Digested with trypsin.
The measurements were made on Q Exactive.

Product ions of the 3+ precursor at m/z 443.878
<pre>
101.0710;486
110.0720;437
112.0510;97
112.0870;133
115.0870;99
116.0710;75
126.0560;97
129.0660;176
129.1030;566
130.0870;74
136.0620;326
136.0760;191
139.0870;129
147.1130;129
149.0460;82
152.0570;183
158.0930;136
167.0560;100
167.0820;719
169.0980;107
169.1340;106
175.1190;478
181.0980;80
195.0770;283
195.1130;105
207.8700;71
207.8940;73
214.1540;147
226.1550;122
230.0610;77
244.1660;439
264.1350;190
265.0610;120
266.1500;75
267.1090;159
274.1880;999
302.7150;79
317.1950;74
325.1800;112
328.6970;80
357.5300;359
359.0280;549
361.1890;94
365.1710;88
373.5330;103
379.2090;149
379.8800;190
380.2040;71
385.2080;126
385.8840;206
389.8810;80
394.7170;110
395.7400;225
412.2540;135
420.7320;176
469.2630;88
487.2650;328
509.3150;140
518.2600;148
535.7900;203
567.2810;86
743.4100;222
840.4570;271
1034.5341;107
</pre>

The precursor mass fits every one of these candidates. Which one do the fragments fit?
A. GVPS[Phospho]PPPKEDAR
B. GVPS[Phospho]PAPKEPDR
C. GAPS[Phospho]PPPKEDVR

Answer C: GAPS[Phospho]PPPKEDVR.

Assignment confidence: 99%
Assignments:
a2	101.07
imm. R-17	112.09
b2	129.07
y1-17	158.09
y1	175.12
y3(2+)	195.11
y2	274.19
y7(2+)	420.73
y8(2+)	469.26
y4	518.26
internal-PPKED	567.28
y6	743.41
y7	840.46